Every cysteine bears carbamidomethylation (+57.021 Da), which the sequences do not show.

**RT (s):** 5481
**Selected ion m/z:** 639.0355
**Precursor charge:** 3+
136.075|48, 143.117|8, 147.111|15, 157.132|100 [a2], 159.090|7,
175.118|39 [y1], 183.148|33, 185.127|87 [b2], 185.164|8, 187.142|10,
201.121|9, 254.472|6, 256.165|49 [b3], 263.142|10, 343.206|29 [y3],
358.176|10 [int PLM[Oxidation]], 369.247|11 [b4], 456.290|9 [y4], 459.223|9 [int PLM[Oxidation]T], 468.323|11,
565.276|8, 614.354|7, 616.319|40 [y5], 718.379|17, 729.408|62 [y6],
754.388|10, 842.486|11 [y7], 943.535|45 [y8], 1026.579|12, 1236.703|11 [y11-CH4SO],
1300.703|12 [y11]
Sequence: AIAIVFPLM[Oxidation]TLLCIPAR (0.99)
Elemental formula: C89H151N21O21S2
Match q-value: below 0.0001
Protein match: Solute carrier protein 4 family (ptSLC4-1, L8B0B5)
Protein's organism: Phaeodactylum tricornutum
Stretches of unproven order: A1-I2, V5-F6, P7-M9, P15-A16

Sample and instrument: The sample was taken from Phaeodactylum tricornutum. The sample: material: cells. Digestion was done with trypsin. Instrument = Q Exactive Plus.